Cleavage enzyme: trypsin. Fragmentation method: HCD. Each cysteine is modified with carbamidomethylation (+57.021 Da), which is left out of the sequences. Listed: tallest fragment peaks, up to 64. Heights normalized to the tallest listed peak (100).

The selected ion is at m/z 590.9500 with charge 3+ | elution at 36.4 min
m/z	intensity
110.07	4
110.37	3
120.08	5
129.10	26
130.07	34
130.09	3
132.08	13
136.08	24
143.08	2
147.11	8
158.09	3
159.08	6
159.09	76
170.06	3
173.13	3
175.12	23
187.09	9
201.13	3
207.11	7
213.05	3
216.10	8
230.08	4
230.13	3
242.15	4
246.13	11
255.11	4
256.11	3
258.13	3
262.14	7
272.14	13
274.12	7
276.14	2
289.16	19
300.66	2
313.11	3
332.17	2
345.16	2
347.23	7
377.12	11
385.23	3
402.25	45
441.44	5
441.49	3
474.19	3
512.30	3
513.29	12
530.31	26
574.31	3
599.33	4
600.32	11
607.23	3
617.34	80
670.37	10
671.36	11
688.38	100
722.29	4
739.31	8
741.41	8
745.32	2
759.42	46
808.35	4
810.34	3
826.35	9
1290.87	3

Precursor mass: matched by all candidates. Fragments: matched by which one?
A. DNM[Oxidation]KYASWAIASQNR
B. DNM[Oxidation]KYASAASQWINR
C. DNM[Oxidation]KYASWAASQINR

Chosen: C (DNM[Oxidation]KYASWAASQINR). Compare the matched b and y ions: 8 for A, 7 for B and 11 for C.

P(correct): 99%
Ions assigned:
  175.12 y1
  289.16 y2
  402.25 y3
  530.31 y4
  617.34 y5
  688.38 y6
  759.42 y7
  230.08 b2
  377.12 b3
  739.31 b6
  826.35 b7
  158.09 y1-NH3
  272.14 y2-NH3
  385.23 y3-NH3
  512.30 y4-H2O
  513.29 y4-NH3
  599.33 y5-H2O
  600.32 y5-NH3
  300.66 y5-NH3²⁺
  670.37 y6-H2O
  741.41 y7-H2O
  213.05 b2-NH3
  313.11 b3-CH4SO
  722.29 b6-NH3
  143.08 internal AA
  159.08 internal AS
  216.10 internal SQ
  230.13 internal WA-CO
  242.15 internal QI
  246.13 internal SW-CO
  256.11 internal SW-H2O
  258.13 internal WA
  274.12 internal SW
  276.14 internal M[Oxidation]K
  345.16 internal ASW
  136.08 Imm-Y
  159.09 Imm-W